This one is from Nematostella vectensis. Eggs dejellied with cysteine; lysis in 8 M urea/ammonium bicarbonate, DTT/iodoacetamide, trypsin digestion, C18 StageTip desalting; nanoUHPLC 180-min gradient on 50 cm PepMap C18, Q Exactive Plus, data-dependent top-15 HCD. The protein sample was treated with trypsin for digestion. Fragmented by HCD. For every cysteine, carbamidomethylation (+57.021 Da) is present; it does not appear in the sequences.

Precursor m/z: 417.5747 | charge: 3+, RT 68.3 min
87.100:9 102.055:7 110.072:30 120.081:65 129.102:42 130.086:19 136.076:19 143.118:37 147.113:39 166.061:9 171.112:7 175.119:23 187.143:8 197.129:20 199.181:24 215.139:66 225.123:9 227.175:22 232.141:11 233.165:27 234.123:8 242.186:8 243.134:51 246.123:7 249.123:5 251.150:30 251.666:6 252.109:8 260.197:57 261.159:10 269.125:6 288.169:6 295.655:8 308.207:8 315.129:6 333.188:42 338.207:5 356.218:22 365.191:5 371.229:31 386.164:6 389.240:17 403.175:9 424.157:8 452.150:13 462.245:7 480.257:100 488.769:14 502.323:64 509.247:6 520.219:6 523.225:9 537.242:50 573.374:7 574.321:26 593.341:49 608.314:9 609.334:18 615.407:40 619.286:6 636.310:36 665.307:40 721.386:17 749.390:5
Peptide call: IHNDGVILELK
Reliability: 99%
Modifications: none | Formula: C56H95N15O17 | Monoisotopic mass: 1249.7030 Da | Precursor mass error: -0.6 ppm | Matched intensity: 41% | Bonds covered: 8 of 10 | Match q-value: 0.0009
Matched peaks:
87.100 9 ?
102.055 7 imm(E)
110.072 30 imm(H)
120.081 65 ?
129.102 42 y1-H2O
130.086 19 y1-NH3
136.076 19 ?
143.118 37 ?
147.113 39 y1
166.061 9 ?
171.112 7 ?
175.119 23 ?
187.143 8 ?
197.129 20 ?
199.181 24 ?
215.139 66 ?
225.123 9 ?
227.175 22 ?
232.141 11 ?
233.165 27 ?
234.123 8 ?
242.186 8 y2-H2O
243.134 51 ?
246.123 7 ?
249.123 5 ?
251.150 30 b2
251.666 6 y4++
252.109 8 ?
260.197 57 y2
261.159 10 ?
269.125 6 b5++
288.169 6 ?
295.655 8 ?
308.207 8 y5++
315.129 6 ?
333.188 42 ?
338.207 5 int(ILE-H2O)
356.218 22 int(ILE)
365.191 5 b3
371.229 31 y3-H2O
386.164 6 int(NDGV)
389.240 17 y3
403.175 9 ?
424.157 8 int(HNDG)
452.150 13 ?
462.245 7 ?
480.257 100 ?
488.769 14 ?
502.323 64 y4
509.247 6 a5
520.219 6 b5-NH3
523.225 9 ?
537.242 50 b5
573.374 7 ?
574.321 26 ?
593.341 49 ?
608.314 9 a6
609.334 18 ?
615.407 40 y5
619.286 6 b6-NH3
636.310 36 b6
665.307 40 ?
721.386 17 ?
749.390 5 b7